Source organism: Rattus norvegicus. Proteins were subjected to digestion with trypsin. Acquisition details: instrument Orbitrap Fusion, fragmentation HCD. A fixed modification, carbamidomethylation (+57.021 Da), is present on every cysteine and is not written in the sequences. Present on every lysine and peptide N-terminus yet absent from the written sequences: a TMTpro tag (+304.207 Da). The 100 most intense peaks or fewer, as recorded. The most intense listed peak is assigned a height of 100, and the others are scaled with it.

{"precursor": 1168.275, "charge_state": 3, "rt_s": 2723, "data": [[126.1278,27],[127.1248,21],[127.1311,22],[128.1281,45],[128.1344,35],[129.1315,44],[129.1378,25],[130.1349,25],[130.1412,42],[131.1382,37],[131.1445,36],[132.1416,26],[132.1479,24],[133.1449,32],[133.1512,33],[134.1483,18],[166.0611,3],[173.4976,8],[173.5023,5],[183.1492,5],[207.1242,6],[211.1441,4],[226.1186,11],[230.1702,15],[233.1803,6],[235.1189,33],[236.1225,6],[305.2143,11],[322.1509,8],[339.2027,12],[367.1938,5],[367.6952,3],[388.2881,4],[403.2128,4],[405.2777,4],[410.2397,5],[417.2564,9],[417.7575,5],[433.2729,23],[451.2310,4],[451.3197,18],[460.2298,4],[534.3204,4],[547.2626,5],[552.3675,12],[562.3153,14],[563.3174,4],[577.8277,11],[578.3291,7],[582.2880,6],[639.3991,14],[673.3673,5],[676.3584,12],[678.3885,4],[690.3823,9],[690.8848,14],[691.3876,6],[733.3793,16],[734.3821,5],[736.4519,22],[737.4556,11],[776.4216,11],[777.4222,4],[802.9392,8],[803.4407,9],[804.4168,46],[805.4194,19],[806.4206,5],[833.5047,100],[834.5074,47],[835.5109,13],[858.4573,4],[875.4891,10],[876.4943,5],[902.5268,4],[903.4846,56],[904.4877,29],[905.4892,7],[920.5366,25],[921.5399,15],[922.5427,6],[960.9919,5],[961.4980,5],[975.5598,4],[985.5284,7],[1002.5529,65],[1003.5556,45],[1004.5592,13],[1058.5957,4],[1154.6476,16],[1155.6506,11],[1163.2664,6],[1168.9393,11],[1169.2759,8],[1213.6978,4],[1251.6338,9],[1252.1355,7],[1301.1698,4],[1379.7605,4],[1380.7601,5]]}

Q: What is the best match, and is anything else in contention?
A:
* QENGAVVPLQAGDGEEGPAPQPHSPPSTK (prob. 0.99)

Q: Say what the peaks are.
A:
126.1278: tag reporter
127.1248: tag reporter
127.1311: tag reporter
128.1281: tag reporter
128.1344: tag reporter
129.1315: tag reporter
129.1378: tag reporter
130.1349: tag reporter
130.1412: tag reporter
131.1382: tag reporter
131.1445: tag reporter
132.1416: tag reporter
132.1479: tag reporter
133.1449: tag reporter
133.1512: tag reporter
134.1483: tag reporter
183.1492: int. PL-CO
207.1242: int. PH-CO
211.1441: int. PL
226.1186: int. PQ
235.1189: int. PH
236.1225: int. PH iso1
305.2143: intact tag
322.1509: int. PHS
339.2027: int. PLQ
405.2777: a1
410.2397: int. PLQA
417.2564: y5^2
417.7575: y5^2 iso1
433.2729: b1
451.3197: y1
460.2298: int. PQPH
534.3204: a2
547.2626: int. PQPHS
552.3675: y2
562.3153: b2
563.3174: b2 iso1
577.8277: y8^2
578.3291: y8^2 iso1
582.2880: int. PLQAGD
639.3991: y3
676.3584: b3
690.3823: y10^2
690.8848: y10^2 iso1
691.3876: y10^2 iso2
733.3793: b4
734.3821: b4 iso1
736.4519: y4
737.4556: y4 iso1
776.4216: a5
777.4222: a5 iso1
802.9392: y13^2
803.4407: y13^2 iso1
804.4168: b5
805.4194: b5 iso1
806.4206: b5 iso2
833.5047: y5
834.5074: y5 iso1
835.5109: y5 iso2
858.4573: y14-H2O^2
875.4891: a6
876.4943: a6 iso1
902.5268: y6-H2O
903.4846: b6
904.4877: b6 iso1
905.4892: b6 iso2
920.5366: y6
921.5399: y6 iso1
922.5427: y6 iso2
985.5284: b7-NH3
1002.5529: b7
1003.5556: b7 iso1
1004.5592: b7 iso2
1154.6476: y8
1155.6506: y8 iso1
1379.7605: y10
1380.7601: y10 iso1

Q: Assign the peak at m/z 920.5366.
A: What appears at m/z 920.5366 is y6, namely the last 6 residues (SPPSTK), charge 1+.

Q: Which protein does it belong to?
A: Proline-rich transmembrane protein 2 (Prrt2, D3ZFB6), residues 183 to 211.

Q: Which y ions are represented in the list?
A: y1, y2, y3, y4, y5, y6, y8, y10 and y13.